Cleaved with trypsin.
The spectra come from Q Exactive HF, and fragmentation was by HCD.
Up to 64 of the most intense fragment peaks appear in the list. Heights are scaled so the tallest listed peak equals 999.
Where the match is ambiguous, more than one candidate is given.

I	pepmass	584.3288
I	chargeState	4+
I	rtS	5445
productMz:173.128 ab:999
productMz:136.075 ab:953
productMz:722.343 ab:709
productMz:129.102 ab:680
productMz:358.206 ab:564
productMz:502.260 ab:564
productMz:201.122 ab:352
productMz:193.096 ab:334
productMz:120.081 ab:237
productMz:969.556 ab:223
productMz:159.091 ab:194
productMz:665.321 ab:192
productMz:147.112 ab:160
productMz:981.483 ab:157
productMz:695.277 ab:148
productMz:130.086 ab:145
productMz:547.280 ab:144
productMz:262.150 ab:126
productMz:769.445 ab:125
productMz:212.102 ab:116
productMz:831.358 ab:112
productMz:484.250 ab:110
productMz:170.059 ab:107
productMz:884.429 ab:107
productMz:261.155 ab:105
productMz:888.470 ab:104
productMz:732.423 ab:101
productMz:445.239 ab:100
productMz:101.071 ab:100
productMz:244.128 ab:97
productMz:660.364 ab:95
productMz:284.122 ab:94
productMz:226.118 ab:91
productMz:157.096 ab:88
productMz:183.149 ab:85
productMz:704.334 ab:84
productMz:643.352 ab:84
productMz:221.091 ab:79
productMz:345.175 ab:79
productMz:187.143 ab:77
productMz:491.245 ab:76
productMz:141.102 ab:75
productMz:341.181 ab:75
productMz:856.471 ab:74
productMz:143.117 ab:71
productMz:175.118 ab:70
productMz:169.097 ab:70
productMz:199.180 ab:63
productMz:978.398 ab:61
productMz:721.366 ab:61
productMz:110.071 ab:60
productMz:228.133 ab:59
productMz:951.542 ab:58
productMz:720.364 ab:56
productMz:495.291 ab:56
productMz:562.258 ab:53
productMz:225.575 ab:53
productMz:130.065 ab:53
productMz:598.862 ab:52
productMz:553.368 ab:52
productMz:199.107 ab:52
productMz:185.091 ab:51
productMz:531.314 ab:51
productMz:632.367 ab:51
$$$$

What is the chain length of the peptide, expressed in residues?
A total of 22 residues.

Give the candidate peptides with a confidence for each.
- TVTDKPTLIKVTTTIGYGSPNK: 0.99

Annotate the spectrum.
- 129.102: y_1-H2O
- 130.086: y_1-NH3
- 136.075: immonium Y
- 147.112: y_1
- 157.096: int. SP-CO
- 173.128: a_2
- 185.091: int. SP
- 193.096: int. GY-CO
- 199.107: int. PT
- 201.122: b_2
- 212.102: int. PN
- 221.091: int. GY
- 244.128: y_2-NH3
- 261.155: y_2
- 341.181: y_3-NH3
- 345.175: int. TDK
- 358.206: y_3
- 445.239: y_4
- 484.250: y_5-H2O
- 502.260: y_5
- 553.368: int. PTLIK
- 598.862: b_11++
- 665.321: y_6
- 704.334: y_7-H2O
- 722.343: y_7
- 856.471: b_8
- 951.542: b_9-H2O
- 969.556: b_9

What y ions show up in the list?
y1, y2, y3, y4, y5, y6 and y7.

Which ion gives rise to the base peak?
The annotation at m/z 173.128 is a_2, which stands for the first 2 residues (TV), charge 1+, minus CO.

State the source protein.
Transketolase-1, chloroplastic (TKL-1, Q8RWV0, Arabidopsis thaliana), residues 312 to 333 (other genes whose proteins hold it: 1).

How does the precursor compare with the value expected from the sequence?
The m/z should be 584.3283 in theory, so the error is +0.8 ppm.